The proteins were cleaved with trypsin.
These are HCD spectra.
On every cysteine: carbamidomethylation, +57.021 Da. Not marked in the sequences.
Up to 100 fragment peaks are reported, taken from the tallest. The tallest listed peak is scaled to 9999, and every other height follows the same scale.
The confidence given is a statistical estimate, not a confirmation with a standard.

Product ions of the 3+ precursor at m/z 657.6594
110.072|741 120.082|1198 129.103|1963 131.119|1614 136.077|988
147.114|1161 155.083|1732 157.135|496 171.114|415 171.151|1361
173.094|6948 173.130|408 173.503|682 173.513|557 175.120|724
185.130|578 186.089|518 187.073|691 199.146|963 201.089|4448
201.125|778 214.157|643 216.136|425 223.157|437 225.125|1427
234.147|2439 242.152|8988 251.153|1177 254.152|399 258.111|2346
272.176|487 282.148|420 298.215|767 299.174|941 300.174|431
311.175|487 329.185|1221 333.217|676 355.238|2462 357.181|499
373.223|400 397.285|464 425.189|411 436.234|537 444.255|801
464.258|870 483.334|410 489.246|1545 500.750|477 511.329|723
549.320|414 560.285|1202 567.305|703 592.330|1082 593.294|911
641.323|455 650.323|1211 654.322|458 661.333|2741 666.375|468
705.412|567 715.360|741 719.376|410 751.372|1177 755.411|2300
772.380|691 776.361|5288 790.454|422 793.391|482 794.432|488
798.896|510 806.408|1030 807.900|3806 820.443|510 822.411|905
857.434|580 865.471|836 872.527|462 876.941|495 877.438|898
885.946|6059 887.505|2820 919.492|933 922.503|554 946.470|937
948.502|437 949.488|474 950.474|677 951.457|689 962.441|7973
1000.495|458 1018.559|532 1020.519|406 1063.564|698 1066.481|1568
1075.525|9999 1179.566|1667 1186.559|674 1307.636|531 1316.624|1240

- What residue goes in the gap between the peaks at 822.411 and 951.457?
  Gap of 129.046 observed, consistent with residue mass 129.043 for glutamate (E).

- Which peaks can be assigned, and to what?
  147.114  y1
234.147  y2
333.217  y3
464.258  y4
650.323  y6
751.372  y7
822.411  y8
951.457  y9
1066.481  y10
1179.566  y11
1316.624  y12
715.360  y13^2+
772.380  y14^2+
807.900  y15^2+
857.434  y16^2+
885.946  y17^2+
950.474  y18^2+
201.089  b2
258.111  b3
357.181  b4
1020.519  b10
661.333  b13^2+
129.103  y1-18
216.136  y2-18
798.896  y15-18^2+
876.941  y17-18^2+
877.438  y17-17^2+
173.094  a2
329.185  a4
299.174  ANL internal
436.234  ANLH internal
110.072  immonium H

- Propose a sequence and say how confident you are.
  AEGVANLHLDEATGEMVSK (99%)

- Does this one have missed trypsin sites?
  No missed sites.

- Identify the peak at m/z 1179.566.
  The peak at m/z 1179.566 is y11: the last 11 residues (LDEATGEMVSK), charge 1+.